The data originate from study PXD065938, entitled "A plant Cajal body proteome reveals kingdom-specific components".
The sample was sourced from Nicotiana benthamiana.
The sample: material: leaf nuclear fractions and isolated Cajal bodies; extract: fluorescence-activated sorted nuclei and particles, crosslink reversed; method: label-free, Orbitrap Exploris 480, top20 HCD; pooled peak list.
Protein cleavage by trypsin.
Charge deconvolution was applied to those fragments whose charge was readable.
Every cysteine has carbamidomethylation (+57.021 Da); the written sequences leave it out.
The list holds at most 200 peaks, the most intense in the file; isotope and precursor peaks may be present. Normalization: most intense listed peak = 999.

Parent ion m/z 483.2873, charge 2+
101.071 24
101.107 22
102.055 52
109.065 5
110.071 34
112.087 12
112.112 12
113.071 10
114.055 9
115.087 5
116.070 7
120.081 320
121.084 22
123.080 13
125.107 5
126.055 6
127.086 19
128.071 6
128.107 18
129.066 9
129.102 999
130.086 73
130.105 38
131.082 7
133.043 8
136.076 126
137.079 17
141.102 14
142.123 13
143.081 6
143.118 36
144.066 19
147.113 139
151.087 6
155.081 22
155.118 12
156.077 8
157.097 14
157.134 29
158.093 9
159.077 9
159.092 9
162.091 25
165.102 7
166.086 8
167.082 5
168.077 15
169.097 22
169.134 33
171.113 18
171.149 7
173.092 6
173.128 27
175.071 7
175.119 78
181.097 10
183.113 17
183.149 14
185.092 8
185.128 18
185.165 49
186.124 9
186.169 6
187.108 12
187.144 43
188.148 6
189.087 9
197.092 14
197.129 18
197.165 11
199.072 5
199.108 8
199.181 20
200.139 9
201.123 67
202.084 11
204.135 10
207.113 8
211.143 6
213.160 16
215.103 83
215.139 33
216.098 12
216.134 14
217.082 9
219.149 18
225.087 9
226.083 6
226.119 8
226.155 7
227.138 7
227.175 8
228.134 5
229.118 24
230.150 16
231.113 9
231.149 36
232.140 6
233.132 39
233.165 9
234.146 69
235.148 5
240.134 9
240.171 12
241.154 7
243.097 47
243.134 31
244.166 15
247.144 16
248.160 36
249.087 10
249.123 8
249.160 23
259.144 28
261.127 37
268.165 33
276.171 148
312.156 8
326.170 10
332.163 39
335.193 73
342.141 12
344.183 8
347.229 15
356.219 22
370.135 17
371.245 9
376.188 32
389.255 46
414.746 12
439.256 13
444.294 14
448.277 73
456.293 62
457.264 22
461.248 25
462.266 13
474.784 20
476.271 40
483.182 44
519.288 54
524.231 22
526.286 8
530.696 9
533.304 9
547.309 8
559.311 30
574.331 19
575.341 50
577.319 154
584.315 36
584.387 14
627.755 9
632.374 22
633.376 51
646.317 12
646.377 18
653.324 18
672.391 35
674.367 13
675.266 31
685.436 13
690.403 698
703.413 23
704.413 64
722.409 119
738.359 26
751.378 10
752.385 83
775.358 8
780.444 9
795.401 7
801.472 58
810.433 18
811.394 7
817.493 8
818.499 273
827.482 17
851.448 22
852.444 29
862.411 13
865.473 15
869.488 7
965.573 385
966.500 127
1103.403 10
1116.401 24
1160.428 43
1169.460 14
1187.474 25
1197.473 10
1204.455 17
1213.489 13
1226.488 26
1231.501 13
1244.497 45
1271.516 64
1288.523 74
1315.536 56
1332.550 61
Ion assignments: y1 +K (147.113), y2 +S (234.146), y3 +T (335.193), y4 +L (448.277), y5 +E (577.319), y6 +I (690.403), y7 +K (818.499), b2 +FK (276.171), b3 +I (389.255), y1-H2O (129.102), y1-NH3 (130.086), y2-H2O (216.134), y5-H2O (559.311), y6-H2O (672.391), y7-NH3 (801.472), b2-NH3 (259.144), b3-H2O (371.245), precursor (965.573), int(ELT-H2O) (326.170), int(ELT) (344.183), int(IEL) (356.219), int(IELT) (457.264), immonium K (101.107), immonium E (102.055), immonium F (120.081), immonium F iso1 (121.084), y1-H2O iso1 (130.105), y2 iso1 (235.148)
Peptide: FKIELTSK 0.99
Chemical formula: C45H76N10O13 | Calculated mass: 964.5593 Da | Error: +0.7 ppm | Bond coverage: 7 of 7 | Order not fixed by the main ion series: none